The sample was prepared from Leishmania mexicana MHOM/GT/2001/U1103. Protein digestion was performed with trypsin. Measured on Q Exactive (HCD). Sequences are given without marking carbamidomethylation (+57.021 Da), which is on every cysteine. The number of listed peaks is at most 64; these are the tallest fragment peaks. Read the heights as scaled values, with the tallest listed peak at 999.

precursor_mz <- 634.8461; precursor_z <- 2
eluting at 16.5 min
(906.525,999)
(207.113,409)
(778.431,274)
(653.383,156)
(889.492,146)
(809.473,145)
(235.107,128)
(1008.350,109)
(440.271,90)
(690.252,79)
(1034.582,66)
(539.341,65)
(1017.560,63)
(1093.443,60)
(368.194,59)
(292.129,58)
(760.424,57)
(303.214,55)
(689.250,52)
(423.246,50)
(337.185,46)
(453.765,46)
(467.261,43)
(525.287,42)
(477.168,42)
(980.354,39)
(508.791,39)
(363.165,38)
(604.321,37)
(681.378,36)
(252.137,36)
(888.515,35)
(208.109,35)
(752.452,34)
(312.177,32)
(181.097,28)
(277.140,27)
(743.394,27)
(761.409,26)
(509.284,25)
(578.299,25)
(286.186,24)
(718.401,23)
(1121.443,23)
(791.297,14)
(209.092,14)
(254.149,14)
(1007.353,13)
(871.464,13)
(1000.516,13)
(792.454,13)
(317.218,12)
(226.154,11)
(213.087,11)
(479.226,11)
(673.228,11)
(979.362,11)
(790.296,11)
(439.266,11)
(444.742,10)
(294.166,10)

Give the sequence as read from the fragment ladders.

Converting the precursor at m/z 634.8461 (2+) to neutral mass gives 1267.678 Da.

y series from the C-terminal end, starting value H2O + H+ (19.018):
y2 303.214: +284.196 = a gap that could be K + R
y3 440.271: +137.057 = H
y4 539.341: +99.070 = V
y5 653.383: +114.042 = N
y6 752.452: +99.069 = V
y7 809.473: +57.021 = G
y8 906.525: +97.052 = P
y9 1034.582: +128.057 = Q
Delta (MH+ - last y): 234.10 = a gap that could be A + Y, or F + S, or H + P

Beginning at a proton (1.007), read the b ions from the N-terminus:
b2 235.107: +234.100 = a gap that could be A + Y, or F + S, or H + P
b3 363.165: +128.058 = Q

Sequence with mass gaps: [234.100 Da]QPGVNVH[284.196 Da].

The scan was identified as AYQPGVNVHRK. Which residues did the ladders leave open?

234.100 Da is AY, whose residues add up to 234.100.
284.196 Da is RK, whose residues add up to 284.196.
Its calculated mass is 1267.679 Da, and the precursor gives 1267.678.

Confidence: high
Fragment annotation: 207.113 is a2, 235.107 is b2, 254.149 is PGV internal, 286.186 is y2-NH3, 292.129 is YQ internal, 294.166 is HR internal, 303.214 is y2, 363.165 is b3, 368.194 is PGVN internal, 423.246 is y3-NH3, 440.271 is y3, 453.765 is y8++, 467.261 is PGVNV internal, 509.284 is y9-NH3++, 539.341 is y4, 604.321 is PGVNVH internal, 653.383 is y5, 752.452 is y6, 792.454 is y7-NH3, 809.473 is y7, 889.492 is y8-NH3, 906.525 is y8, 1017.560 is y9-NH3, 1034.582 is y9